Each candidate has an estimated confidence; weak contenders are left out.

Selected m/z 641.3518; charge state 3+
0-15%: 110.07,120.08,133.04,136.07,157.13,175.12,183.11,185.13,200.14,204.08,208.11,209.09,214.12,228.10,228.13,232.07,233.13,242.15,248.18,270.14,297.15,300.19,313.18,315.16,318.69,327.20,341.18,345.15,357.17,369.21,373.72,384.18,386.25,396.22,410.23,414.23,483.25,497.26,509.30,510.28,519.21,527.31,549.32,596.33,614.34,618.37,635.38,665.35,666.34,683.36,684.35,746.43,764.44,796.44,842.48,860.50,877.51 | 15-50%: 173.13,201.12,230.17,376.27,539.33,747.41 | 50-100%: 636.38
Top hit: NVIEAVYNRLNPYK[TMT6plex]
Posterior probability: 0.45
Measured neutral mass: 1921.034 Da
Fragment ions: 636.38 y3, 376.27 y1, 539.33 y2, 230.17 cleaved tag, 214.12 b2, 318.69 y3^2, 136.07 imm. Y, 200.14 internal-LN-CO, 228.13 internal-LN, 683.36 b12-H2O^2, 327.20 b3, 618.37 y3-H2O

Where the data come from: Organism: Mus musculus. Sample details: run type: fraction series; material: striatum; mixed conditions: vehicle + L-dopa and sitagliptin + L-dopa; fraction: fraction 11. Digestion was done with trypsin. Recorded with HCD fragmentation (instrument: Orbitrap Exploris 240).